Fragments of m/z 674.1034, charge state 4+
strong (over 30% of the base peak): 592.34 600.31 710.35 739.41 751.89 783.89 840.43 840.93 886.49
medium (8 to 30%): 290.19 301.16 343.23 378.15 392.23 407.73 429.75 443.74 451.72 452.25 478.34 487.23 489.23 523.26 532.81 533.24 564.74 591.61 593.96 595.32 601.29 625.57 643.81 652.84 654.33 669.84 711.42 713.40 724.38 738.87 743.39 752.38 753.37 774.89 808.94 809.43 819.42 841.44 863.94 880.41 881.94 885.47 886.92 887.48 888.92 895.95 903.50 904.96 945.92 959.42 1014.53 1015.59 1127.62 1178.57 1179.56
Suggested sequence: ILHIDFFQLFDDKEITM(ox)EVPVK
Confidence: 0.90
Formula: C126H193N27O36S
Calculated monoisotopic mass: 2692.3822 Da
Mass error: +0.8 ppm
Share of listed intensity explained: 47%
Cleavages seen: 10 of 21
Measured neutral mass: 2692.384 Da
Stretches of unproven order: I1-D5, K13-I15, T16-V19, P20-K22
Labelled peaks:
mz,ion
343.23,y3
819.42,y7
595.32,y10^2
652.84,y11^2
710.35,y12^2
783.89,y13^2
840.43,y14^2
592.34,b5
739.41,b6
886.49,b7
443.74,b7^2
1014.53,b8
1127.62,b9
774.89,y13-H2O^2
895.95,y15-NH3^2
711.42,a6
669.84,p-NH3^4
840.93,y14^2 isotope

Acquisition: Derived from Flavobacterium sp. F52. The sample: strain: DSM2064 (UW101); material: whole cells; medium: minimal A medium with xyloglucan. Digestion of the proteins employed trypsin. Spectra were acquired on Orbitrap Fusion.